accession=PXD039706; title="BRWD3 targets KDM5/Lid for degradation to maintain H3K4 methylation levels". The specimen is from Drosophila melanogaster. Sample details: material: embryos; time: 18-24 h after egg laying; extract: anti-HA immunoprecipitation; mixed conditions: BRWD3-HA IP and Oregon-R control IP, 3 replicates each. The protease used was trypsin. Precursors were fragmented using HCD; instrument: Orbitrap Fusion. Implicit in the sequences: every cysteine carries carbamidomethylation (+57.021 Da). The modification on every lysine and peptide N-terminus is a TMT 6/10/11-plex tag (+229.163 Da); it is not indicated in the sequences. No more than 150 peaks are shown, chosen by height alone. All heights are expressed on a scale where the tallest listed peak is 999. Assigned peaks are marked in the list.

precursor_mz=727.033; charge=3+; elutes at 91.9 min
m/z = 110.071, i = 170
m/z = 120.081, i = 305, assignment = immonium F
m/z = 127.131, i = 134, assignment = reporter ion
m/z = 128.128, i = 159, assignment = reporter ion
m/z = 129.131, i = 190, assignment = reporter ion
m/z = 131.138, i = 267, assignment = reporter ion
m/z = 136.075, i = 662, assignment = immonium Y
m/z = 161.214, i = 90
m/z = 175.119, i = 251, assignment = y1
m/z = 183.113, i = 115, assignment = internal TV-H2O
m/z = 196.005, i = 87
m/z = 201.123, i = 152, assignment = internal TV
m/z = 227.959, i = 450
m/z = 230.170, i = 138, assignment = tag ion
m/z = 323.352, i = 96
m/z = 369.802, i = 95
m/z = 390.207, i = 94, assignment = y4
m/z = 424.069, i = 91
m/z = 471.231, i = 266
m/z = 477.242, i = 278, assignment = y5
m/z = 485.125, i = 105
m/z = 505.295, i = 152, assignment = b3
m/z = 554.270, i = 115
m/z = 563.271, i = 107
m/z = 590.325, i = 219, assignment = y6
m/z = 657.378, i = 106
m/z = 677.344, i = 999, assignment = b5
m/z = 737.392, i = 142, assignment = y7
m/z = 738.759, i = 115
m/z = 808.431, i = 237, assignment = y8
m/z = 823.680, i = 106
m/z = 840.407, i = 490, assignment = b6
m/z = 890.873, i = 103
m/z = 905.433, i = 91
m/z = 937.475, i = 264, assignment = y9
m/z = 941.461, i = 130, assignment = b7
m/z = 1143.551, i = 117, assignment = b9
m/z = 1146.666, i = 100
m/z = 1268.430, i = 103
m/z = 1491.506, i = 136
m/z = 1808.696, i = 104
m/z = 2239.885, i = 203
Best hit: FAGGDYTTTVEAFISASGR
ID confidence: very strong
Modified residues: only the fixed ones
Formula: C94[13C]4H148N23[15N]O32
Share of listed intensity explained: 66%
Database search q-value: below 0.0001